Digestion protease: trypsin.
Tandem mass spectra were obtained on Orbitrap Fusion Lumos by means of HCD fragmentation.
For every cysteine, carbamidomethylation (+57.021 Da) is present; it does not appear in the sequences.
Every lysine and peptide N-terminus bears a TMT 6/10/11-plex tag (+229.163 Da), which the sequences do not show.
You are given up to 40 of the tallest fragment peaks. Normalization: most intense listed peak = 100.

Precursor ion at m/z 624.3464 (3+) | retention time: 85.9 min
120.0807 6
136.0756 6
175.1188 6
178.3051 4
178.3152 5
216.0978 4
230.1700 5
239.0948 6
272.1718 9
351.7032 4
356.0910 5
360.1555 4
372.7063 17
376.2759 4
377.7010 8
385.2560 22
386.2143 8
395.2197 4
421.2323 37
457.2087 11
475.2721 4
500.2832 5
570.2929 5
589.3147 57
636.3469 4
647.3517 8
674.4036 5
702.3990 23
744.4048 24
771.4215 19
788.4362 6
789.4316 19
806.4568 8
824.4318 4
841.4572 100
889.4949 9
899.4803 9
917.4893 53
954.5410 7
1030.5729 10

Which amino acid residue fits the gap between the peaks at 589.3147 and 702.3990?
The peaks are 113.0843 apart, matching leucine or isoleucine (L/I) with residue mass 113.0841.

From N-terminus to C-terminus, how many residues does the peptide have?
The peptide has 15 residues.

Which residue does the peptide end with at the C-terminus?
Arginine (R).

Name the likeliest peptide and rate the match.
TSGNLSQIPPFDIPR
ID confidence: 0.99

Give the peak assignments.
120.0807 [Imm-F], 175.1188 [y1], 216.0978 [internal SQ], 230.1700 [tag ion], 272.1718 [y2], 360.1555 [internal PFD], 372.7063 [y6++], 385.2560 [y3], 421.2323 [y7++], 457.2087 [internal PPFD], 475.2721 [b3], 500.2832 [y4], 570.2929 [internal PPFDI], 589.3147 [b4], 647.3517 [y5], 674.4036 [a5], 702.3990 [b5], 744.4048 [y6], 771.4215 [b6-H2O], 789.4316 [b6], 824.4318 [y7-NH3], 841.4572 [y7], 889.4949 [a7], 899.4803 [b7-H2O], 917.4893 [b7], 954.5410 [y8], 1030.5729 [b8]